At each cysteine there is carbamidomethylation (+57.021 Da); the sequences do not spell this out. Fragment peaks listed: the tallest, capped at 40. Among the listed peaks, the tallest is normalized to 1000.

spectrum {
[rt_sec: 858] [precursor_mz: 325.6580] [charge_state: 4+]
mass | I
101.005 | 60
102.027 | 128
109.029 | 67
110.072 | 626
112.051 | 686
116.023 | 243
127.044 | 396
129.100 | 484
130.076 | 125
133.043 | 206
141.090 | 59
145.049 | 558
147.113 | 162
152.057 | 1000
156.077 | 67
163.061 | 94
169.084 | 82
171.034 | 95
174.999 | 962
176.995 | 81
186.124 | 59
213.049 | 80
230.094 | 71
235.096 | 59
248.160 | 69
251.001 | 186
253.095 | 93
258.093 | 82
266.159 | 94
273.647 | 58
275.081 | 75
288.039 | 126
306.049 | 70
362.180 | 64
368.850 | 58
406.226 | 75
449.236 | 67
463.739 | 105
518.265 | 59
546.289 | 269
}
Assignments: 147.113 (y1 +K); 248.160 (y2 +T); 449.236 (y4 +SN); 546.289 (y5 +P); 273.647 (y5²⁺); 406.226 (y7²⁺ +HK); 463.739 (y8²⁺ +D); 275.081 (b2 +CN); 133.043 (a1); 110.072 (imm. H)
Best candidate: CNVDHKPSNTK
Probability correct: 95%
Formula: C52H86N18O19S; Calculated mass: 1298.6037 Da; Mass error: -0.6 ppm; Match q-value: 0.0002; Observed mass: 1298.603 Da; Peptide ends: one end was not made by the enzyme

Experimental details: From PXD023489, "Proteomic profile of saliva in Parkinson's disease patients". Source species: Homo sapiens. Experimental condition: material: saliva. The proteins underwent trypsin digestion. Recorded on Q Exactive.